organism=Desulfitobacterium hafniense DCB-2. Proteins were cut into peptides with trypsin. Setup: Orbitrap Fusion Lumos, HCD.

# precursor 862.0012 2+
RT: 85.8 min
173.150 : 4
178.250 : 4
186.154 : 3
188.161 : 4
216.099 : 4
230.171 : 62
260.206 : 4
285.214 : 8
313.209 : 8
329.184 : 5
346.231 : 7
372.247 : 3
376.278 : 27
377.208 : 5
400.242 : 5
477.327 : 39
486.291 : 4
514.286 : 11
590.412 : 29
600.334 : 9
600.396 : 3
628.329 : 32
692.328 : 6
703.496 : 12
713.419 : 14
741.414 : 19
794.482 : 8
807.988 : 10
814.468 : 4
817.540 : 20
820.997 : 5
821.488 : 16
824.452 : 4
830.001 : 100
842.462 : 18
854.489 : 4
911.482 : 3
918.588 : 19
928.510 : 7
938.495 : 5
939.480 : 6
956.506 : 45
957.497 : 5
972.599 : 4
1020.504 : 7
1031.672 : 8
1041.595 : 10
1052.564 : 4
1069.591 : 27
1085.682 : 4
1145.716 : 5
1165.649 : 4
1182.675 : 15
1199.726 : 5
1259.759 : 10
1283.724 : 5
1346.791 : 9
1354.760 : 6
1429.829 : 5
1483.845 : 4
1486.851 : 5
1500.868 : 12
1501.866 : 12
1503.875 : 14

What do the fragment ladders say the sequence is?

Since the precursor at m/z 862.0012 has charge 2+, its neutral mass is 1721.988 Da.

y-ion ladder, read starting at the C-terminus, from H2O plus a proton (19.018):
y1 376.278: +357.260 = K(+229.16)
y2 477.327: +101.049 = T
y3 590.412: +113.085 = L/I
y4 703.496: +113.084 = L/I
y5 817.540: +114.044 = N
y6 918.588: +101.048 = T
y7 1031.672: +113.084 = L/I
y8 1145.716: +114.044 = N
y9 1259.759: +114.043 = N
y10 1346.791: +87.032 = S
Gap between the last y ion and the whole peptide (MH+): 376.20 = M(+15.99) with the terminal +229.16

b ions, from the N-terminus, starting at a proton (1.007):
b1 377.208: +376.201 = M(+15.99) with the terminal +229.16
b ion 692.328: +315.120 = a gap consistent with E + W
b ion 1020.504: +328.176 = residues left unassigned

Matched peptide: (tmt)-M(ox)SNNLTNIITK(tmt). Calculated mass: 1721.975 Da. The masses do not tell L from I, so that choice is not read from the ladders.

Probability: 0.99
Fragment ions: {"230.17": "whole tag", "329.18": "internal NLT", "376.28": "y1+", "377.21": "b1+", "400.24": "b2-CH4SO+", "477.33": "y2+", "514.29": "b3-CH4SO+", "590.41": "y3+", "628.33": "b4-CH4SO+", "692.33": "b4+", "703.50": "y4+", "741.41": "b5-CH4SO+", "817.54": "y5+", "830.00": "p-CH4SO++", "842.46": "b6-CH4SO+", "918.59": "y6+", "956.51": "b7-CH4SO+", "1020.50": "b7+", "1031.67": "y7+", "1069.59": "b8-CH4SO+", "1145.72": "y8+", "1182.68": "b9-CH4SO+", "1259.76": "y9+", "1283.72": "b10-CH4SO+", "1346.79": "y10+"}